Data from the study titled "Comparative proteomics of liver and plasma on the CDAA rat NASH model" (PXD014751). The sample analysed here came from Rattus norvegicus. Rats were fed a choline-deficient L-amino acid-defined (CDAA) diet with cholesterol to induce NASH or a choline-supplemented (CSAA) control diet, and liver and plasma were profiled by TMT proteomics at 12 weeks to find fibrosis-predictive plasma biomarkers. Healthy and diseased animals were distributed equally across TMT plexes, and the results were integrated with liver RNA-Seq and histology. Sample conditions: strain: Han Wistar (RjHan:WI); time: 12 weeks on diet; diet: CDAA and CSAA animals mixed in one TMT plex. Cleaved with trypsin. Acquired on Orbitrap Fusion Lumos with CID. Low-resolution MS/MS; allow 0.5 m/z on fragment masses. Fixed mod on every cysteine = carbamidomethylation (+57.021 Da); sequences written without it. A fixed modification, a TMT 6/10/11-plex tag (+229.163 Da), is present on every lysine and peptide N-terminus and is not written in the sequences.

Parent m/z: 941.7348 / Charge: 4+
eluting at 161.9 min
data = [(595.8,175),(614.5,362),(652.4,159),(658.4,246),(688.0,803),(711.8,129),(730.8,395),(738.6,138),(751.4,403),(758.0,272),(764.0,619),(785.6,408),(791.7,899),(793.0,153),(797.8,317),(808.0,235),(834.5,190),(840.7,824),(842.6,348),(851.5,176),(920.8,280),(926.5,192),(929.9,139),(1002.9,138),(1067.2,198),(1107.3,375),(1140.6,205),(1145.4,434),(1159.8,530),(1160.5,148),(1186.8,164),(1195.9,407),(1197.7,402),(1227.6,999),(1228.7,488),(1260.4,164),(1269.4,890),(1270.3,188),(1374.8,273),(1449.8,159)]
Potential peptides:
  ATILNAGTNTDGCKEQGVTFPSGEAQEQLIR	60%
  none of these	40%
Neutral mass: 3762.910 Da
Annotated peaks: 614.5 -> y11^2+, 658.4 -> y5, 688.0 -> y12^2+, 738.6 -> y13^2+, 1067.2 -> b16^2+, 1145.4 -> b18^2+, 1186.8 -> b10 or b19-H2O^2+, 1195.9 -> b19^2+, 1227.6 -> y11, 1228.7 -> y11 13C, 1260.4 -> b20-H2O^2+, 1269.4 -> b20^2+, 1374.8 -> y12